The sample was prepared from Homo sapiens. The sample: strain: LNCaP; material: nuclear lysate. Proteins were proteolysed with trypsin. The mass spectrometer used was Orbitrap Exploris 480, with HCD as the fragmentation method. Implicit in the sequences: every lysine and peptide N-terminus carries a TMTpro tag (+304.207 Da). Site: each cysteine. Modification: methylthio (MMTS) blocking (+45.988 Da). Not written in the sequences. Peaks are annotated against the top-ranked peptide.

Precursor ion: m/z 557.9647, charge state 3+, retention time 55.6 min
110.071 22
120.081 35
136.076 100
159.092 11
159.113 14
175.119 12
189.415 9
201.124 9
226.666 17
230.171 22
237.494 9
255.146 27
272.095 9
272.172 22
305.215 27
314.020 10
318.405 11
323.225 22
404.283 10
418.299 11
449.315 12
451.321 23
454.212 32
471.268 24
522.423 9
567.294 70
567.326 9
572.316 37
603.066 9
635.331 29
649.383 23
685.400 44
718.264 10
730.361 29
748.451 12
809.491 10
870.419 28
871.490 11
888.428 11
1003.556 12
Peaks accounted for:
175.12,y1 +R
272.17,y2 +P
471.27,y4 +AQ
572.32,y5 +T
685.40,y6 +L
454.21,b1 +C
567.29,b2 +L
730.36,b3 +Y
888.43,b5 +AS
255.15,y2-NH3
870.42,b5-H2O
136.08,imm Y
305.22,tag ion
Peptide call: CLYASVLTAQPR (confidence 99%)
Monoisotopic mass: 1670.8809 Da | Precursor mass error: -5.1 ppm | Matched intensity: 54% | From protein: Elongation factor 2 (EEF2, P13639) | Residues whose order the peaks leave open: A4-S5, A9-Q10